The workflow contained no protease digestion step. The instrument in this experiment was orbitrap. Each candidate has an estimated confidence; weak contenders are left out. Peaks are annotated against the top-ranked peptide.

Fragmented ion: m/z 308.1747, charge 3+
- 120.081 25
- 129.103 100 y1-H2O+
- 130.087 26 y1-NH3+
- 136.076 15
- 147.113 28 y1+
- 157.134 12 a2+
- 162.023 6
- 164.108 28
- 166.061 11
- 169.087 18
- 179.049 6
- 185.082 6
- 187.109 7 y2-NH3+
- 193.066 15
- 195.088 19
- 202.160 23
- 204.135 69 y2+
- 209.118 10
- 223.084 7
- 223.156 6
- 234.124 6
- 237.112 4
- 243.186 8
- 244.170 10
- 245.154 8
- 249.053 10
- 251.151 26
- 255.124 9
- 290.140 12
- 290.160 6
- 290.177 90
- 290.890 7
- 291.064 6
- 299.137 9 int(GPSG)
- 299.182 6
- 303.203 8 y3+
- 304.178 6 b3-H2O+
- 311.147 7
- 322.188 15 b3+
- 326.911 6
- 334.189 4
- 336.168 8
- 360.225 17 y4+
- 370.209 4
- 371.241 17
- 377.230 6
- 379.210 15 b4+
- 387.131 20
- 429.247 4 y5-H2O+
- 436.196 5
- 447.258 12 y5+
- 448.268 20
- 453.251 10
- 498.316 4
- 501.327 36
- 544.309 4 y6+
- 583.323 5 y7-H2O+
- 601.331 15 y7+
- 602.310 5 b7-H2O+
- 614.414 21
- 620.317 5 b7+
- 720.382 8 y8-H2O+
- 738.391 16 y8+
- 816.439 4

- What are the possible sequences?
  ALHGPSGVGK (prob. 0.99)

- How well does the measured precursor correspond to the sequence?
  The expected m/z is 308.1750, making the error -1.0 ppm.

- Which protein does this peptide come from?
  Torsin-4A (TOR4A, Q9NXH8), residues 191 to 200.

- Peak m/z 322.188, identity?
  m/z 322.188 is assigned as b3+, that is, the first 3 residues (ALH), charge 1+.